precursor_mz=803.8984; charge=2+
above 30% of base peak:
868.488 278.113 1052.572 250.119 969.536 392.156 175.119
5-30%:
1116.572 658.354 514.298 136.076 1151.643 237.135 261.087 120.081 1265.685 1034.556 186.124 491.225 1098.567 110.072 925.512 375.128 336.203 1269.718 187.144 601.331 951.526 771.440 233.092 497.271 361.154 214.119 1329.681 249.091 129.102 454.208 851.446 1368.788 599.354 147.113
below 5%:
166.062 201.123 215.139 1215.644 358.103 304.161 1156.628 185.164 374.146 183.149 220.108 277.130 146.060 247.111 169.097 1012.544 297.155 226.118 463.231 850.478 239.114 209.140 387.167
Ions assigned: 868.488: y8 | 278.113: b2 | 1052.572: y10-64 | 250.119: a2 | 969.536: y9 | 392.156: b3 | 175.119: y1 | 1116.572: y10 | 658.354: y6 | 514.298: y4 | 136.076: immonium Y | 1151.643: y11-64 | 261.087: b2-17 | 1265.685: y12-64 | 186.124: NV-28 internal | 491.225: b4 | 1098.567: y10-18 | 375.128: b3-17 | 601.331: y5 | 951.526: y9-18 | 771.440: y7 | 497.271: y4-17 | 361.154: NVM(+15.99) internal | 214.119: NV internal | 1329.681: y12 | 249.091: M(+15.99)T internal | 1215.644: y11 | 304.161: y2 | 374.146: b3-18 | 247.111: VM(+15.99) internal | 463.231: a4 | 850.478: y8-18
Peptide matches:
#1 NYNVM(+15.99)TPLGSPLER 99%
Modified residues: oxidation on M5; Elemental formula: C69H111N19O23S; Backbone bonds with an ion: 11 of 13; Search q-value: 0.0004; Stretches of unproven order: N1-Y2, P11-L12

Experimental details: Species in the dataset: Spodoptera frugiperda and Trichoplusia ni. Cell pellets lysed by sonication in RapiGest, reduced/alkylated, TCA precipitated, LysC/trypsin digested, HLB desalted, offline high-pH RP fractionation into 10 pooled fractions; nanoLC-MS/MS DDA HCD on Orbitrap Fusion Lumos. The sample: strain: Sf21; material: cells; extract: tryptic peptides, high pH reversed-phase prefractionated; method: MaxQuant Andromeda peak list, HCD FTMS. Proteolysis: trypsin. Fragment m/z values are singly charged equivalents where a charge could be assigned, and as recorded otherwise.